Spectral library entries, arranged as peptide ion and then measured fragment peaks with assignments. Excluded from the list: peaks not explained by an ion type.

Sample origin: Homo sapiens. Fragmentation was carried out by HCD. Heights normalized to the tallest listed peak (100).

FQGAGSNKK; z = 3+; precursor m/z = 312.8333
84.045 4 immonium Q-NH3
84.081 20 immonium K-NH3
101.071 18 immonium Q
120.081 100 immonium F
129.066 11 int. GA
129.102 16 y1-H2O
130.086 6 y1-NH3
147.113 13 y1
186.088 2 int. QG
259.108 3 b2-NH3
267.155 7 y5++
275.208 2 y2
276.133 4 b2
302.674 9 y6++
331.185 14 y7++
386.209 12 y8-H2O++
386.701 32 y8-NH3++
389.252 2 y3
395.213 2 y8++
476.282 3 y4
516.280 2 y5-NH3
533.306 16 y5
Confidence in the match: probable, 90%

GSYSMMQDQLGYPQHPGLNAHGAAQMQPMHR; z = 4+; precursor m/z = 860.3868
110.072 18 immonium H
136.076 100 immonium Y
175.119 17 y1
219.080 8 int. SM
226.118 13 int. PQ
244.092 17 int. QD
251.102 11 int. SY
260.106 12 int. MQ
290.114 24 b3-H2O
308.124 8 b3
363.178 15 int. PQH
372.149 12 int. QDQ
377.146 19 b4-H2O
395.156 17 b4
508.185 14 b5-H2O
526.200 8 b5
540.271 35 y4
632.294 10 y11++
639.228 9 b6-H2O
668.332 11 y5
693.334 38 y19+++
747.686 10 y20+++
766.695 24 y21+++
799.365 14 y6
804.386 7 y22+++
804.723 13 y22+++ 13C
858.413 80 y16++
885.419 19 y24+++
918.439 9 y17-NH3++
926.939 18 y17++
927.438 35 y7
928.108 8 y25+++
971.791 21 y26+++
998.461 15 y8
1039.500 97 y19++
1044.474 9 y28+++
1069.499 8 y9
1121.028 15 y20++
1126.529 30 y10
1149.544 36 y21++
1150.042 55 y21++ 13C
1206.087 16 y22++
1263.579 10 y11
1715.848 15 y16
Confidence in the match: confident, 99%

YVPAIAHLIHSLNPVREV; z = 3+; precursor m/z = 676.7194
110.071 6 immonium H
136.076 49 immonium Y
141.102 7 int. PA-CO
169.097 20 int. PA
235.144 75 a2
263.139 14 b2
282.181 7 int. PAI
353.217 5 int. PAIA
490.281 5 int. PAIAH
525.792 7 y9++
589.339 66 y16+++
599.351 14 y5
603.364 8 int. PAIAHL
707.400 16 y12++
713.391 13 y6
742.924 23 y13++
799.463 14 y14++
826.492 5 y7
834.979 20 y15++
883.507 100 y16++
913.508 13 y8
1050.559 12 y9
Confidence in the match: confident, 99%

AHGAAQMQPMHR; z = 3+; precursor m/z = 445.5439
110.071 7 immonium H
129.066 4 int. GA
175.119 13 y1
181.108 4 a2
200.103 4 int. AQ
209.103 17 b2
260.107 3 int. QM
266.124 5 b3
268.632 6 b6++
270.639 11 y4++
295.151 4 y2-NH3
312.177 8 y2
326.156 4 y5-NH3++
328.161 2 int. GAAQ
334.152 2 b7++
337.161 7 b4
366.157 2 int. PMH
380.204 2 a5
390.187 2 b5-H2O
408.198 14 b5
443.218 8 y3
508.263 3 a6
518.247 3 b6-H2O
519.233 3 b6-NH3
522.260 1 y4-H2O
523.245 5 y4-NH3
536.257 49 b6
540.271 100 y4
563.764 2 y10++
639.305 3 a7
651.302 13 y5-NH3
667.297 15 b7
782.342 3 y6-NH3
795.357 2 b8
799.368 7 y6
Confidence in the match: confident, 99%

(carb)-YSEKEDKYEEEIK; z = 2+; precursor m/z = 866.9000
129.102 45 y1-H2O
130.086 17 y1-NH3
136.075 21 immonium Y
147.112 29 y1
179.081 5 a1
207.075 5 b1
240.134 10 int. EK-H2O
242.185 6 y2-H2O
258.145 6 int. EK
260.195 37 y2
276.097 5 b2-H2O
371.227 4 y3-H2O
389.243 5 y3
518.282 11 y4
647.318 10 y5
655.827 23 y10++
663.260 3 b5-NH3
720.344 11 y11++
763.861 21 y12++
793.371 5 y6-NH3
795.313 12 b6
810.392 17 y6
857.906 6 p-H2O++
858.384 100 p-NH3++
938.478 23 y7
1053.491 20 y8
1164.549 19 y9-H2O
1182.551 30 y9
1310.653 5 y10
1456.559 5 b11-NH3
1569.677 4 b12-NH3
Confidence in the match: confident, 99%